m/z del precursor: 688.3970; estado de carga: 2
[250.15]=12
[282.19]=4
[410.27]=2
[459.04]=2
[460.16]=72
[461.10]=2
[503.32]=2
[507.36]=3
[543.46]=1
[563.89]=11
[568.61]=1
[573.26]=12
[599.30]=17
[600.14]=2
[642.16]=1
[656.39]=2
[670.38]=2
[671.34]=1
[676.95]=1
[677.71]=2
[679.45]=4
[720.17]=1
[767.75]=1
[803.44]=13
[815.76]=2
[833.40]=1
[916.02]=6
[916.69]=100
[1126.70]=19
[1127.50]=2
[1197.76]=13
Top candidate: (tmt)-ALELFLPIAC(cam) (very high)
PTMs: a TMT 6/10/11-plex tag on the N-terminus and carbamidomethylation on C10; Precursor error: +0.8 ppm; Matched intensity: 79%; Taxon: Paratrimastix pyriformis; Termini: one end was not made by the enzyme
Fragment annotation:
y2: 250.15
y4: 460.16
y5: 573.26
b4: 656.39
b5: 803.44
b6: 916.69
b8: 1126.70
b9: 1197.76
prec-H2O(2+): 679.45
y4 isotope: 461.10

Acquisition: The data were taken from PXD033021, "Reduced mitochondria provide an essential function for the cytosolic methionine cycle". The sample originates from Paratrimastix pyriformis. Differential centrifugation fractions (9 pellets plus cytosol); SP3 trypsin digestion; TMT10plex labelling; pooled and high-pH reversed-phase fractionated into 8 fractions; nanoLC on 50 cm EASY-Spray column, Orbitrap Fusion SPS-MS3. enzyme=trypsin. Setup: Orbitrap Fusion, CID. The fragment scans are low resolution (about ±0.5 m/z).